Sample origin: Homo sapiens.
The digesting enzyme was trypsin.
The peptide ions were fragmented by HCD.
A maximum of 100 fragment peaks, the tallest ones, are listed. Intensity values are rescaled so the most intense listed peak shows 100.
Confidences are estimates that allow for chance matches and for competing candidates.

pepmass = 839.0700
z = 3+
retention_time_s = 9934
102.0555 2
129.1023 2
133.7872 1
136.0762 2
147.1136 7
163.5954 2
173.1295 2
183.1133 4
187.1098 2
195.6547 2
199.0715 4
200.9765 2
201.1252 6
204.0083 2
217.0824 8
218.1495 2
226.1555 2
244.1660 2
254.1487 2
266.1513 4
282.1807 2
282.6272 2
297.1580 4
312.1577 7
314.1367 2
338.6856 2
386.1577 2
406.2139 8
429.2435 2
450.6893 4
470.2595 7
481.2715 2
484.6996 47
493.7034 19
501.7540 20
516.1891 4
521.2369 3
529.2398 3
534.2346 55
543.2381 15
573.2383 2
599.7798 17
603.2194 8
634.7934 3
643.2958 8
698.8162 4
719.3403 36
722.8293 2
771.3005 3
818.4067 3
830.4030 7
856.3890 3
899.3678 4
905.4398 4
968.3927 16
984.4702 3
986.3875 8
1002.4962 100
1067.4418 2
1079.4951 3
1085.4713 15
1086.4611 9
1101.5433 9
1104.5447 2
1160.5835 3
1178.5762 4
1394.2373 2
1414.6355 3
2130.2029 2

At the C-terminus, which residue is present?
Lysine, i.e. K.

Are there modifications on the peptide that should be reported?
Yes, it has carbamidomethylation on C5 and deamidation on N21.

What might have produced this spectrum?
#1 PGSNC[Carbamidomethyl]SPAQSVLSEVPSVPTN[Deamidated]GMAK - 0.99

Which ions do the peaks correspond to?
1002.4962 y10, 719.3403 y7, 501.7540 y10^2, 968.3927 b10-H2O, 1085.4713 b11, 1101.5433 y11, 603.2194 b6, 217.0824 internal-SE, 406.2139 y4, 986.3875 b10, 147.1136 y1, 201.1252 y2-NH3, 899.3678 b9, 905.4398 y9, 297.1580 internal-PAQ, 516.1891 b5, 199.0715 internal-SE-H2O, 1414.6355 b14, 521.2369 y5, 818.4067 y8, 771.3005 b8, 984.4702 y10-H2O, 573.2383 internal-PTN[Deamidated]GMA, 1067.4418 b11-H2O, 314.1367 internal-PTN[Deamidated], 218.1495 y2, 129.1023 y1-H2O, 187.1098 internal-SV, 102.0555 imm(E)

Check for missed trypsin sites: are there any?
No missed cleavages.

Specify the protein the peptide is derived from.
Ubiquitin-like modifier-activating enzyme 1 (UBA1, P22314), residues 19 to 43.

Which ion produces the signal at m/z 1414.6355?
That's b14 at m/z 1414.6355, in other words the first 14 residues (PGSNCSPAQSVLSE), charge 1+.